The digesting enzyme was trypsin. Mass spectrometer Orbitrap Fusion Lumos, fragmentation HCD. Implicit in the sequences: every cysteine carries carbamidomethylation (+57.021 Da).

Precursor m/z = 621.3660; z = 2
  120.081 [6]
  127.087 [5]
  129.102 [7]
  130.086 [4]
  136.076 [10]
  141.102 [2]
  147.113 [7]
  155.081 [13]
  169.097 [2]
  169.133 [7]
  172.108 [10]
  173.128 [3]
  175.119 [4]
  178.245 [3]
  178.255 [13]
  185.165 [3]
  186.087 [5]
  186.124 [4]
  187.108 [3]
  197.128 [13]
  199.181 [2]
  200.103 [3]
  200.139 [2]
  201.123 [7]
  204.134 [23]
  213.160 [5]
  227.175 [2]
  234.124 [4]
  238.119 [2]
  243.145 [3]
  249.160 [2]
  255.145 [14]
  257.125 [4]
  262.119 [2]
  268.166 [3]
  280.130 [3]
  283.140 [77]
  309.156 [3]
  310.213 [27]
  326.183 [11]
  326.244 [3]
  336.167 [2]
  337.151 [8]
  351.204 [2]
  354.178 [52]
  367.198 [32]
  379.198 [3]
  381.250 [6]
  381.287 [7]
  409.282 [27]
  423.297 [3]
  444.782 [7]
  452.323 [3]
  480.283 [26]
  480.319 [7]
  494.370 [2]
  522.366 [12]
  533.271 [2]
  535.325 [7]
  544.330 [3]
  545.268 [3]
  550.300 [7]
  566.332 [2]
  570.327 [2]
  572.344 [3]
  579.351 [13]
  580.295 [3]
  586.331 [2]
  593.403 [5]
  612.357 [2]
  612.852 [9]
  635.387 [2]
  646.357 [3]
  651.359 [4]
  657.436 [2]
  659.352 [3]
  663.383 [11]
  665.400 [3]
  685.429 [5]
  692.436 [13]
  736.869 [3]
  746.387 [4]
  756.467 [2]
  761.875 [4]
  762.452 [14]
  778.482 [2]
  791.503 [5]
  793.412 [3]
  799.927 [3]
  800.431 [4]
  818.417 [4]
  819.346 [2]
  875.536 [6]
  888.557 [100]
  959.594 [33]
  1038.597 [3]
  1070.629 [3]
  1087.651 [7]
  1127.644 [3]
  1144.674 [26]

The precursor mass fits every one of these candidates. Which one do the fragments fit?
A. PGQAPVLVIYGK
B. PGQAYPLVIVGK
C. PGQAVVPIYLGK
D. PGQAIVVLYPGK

Option A, PGQAPVLVIYGK. The matched b and y ions number 21 for A, 12 for B, 14 for C and 15 for D.

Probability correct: 99%
Peaks accounted for:
y1 147.11
y2 204.13
y3 367.20
y4 480.28
y5 579.35
y6 692.44
y7 791.50
y8 888.56
y8++ 444.78
y9 959.59
y10 1087.65
y10++ 544.33
y11 1144.67
b2 155.08
b3 283.14
b4 354.18
b6 550.30
b7 663.38
b8 762.45
b9 875.54
b10 1038.60
y1-H2O 129.10
y1-NH3 130.09
y2-H2O 186.12
y2-NH3 187.11
y10-NH3 1070.63
y11-NH3 1127.64
b4-H2O 336.17
b4-NH3 337.15
b6-NH3 533.27
b7-NH3 646.36
a2 127.09
a3 255.15
a4 326.18
a7 635.39
precursor-H2O++ 612.36
precursor-NH3++ 612.85
int(AP-CO) 141.10
int(AP) 169.10
int(PV-CO) 169.13
int(QA-CO) 172.11
int(VL-CO) 185.17
int(GQ) 186.09
int(PV) 197.13
int(QA) 200.10
int(VL) 213.16
int(GQA) 257.13
int(APV) 268.17
int(PVL) 310.21
int(LVI) 326.24
int(APVL) 381.25
int(PVLV) 409.28
int(PVLVI) 522.37
int(PVLVIY) 685.43
imm Y 136.08